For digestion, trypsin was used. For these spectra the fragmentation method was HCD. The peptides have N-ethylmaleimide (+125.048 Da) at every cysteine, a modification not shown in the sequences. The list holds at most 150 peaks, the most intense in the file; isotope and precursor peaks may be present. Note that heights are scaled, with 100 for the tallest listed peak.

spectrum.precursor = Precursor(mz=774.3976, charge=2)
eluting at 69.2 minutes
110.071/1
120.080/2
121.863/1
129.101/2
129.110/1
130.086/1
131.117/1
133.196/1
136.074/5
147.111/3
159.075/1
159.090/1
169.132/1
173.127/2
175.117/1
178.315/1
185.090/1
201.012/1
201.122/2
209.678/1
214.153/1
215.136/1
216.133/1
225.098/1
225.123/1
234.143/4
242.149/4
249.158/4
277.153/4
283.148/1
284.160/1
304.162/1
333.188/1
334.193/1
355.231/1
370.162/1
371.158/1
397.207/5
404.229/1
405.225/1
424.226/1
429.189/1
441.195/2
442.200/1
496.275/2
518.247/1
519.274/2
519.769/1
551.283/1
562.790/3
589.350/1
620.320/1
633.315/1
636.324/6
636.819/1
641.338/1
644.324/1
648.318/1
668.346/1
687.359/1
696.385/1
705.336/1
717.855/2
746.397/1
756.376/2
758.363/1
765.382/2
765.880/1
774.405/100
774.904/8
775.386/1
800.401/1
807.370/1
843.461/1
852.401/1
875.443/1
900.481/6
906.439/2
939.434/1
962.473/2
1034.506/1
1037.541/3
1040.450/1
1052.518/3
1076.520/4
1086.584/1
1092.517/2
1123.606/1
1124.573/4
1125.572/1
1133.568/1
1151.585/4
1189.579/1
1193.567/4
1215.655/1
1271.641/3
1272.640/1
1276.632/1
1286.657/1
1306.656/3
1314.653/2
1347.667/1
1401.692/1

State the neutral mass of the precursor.
1546.781 Da, found by subtracting 1.00728 from the m/z and multiplying the difference by 2.

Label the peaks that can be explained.
147.111 y1, 234.143 y2, 397.207 y3, 496.275 y4, 696.385 y6, 843.461 y7, 900.481 y8, 1037.541 y9, 519.274 y9 2+, 1124.573 y10, 562.790 y10 2+, 1271.641 y11, 636.324 y11 2+, 717.855 y12 2+, 277.153 b2, 424.226 b3, 648.318 b5, 705.336 b6, 852.401 b7, 939.434 b8, 1052.518 b9, 1151.585 b10, 1314.653 b11, 1401.692 b12, 129.101 y1-H2O, 130.086 y1-NH3, 216.133 y2-H2O, 1034.506 b9-H2O, 1133.568 b10-H2O, 249.158 a2, 620.320 a5, 1286.657 a11, 173.127 internal SL-CO, 201.122 internal SL, 225.098 internal SH, 429.189 internal FSHG, 110.071 Imm-H, 120.080 Imm-F, 136.074 Imm-Y, 1125.572 y10 isotope, 1272.640 y11 isotope

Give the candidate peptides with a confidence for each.
LYFSHGFSLVYSK (prob. 99%)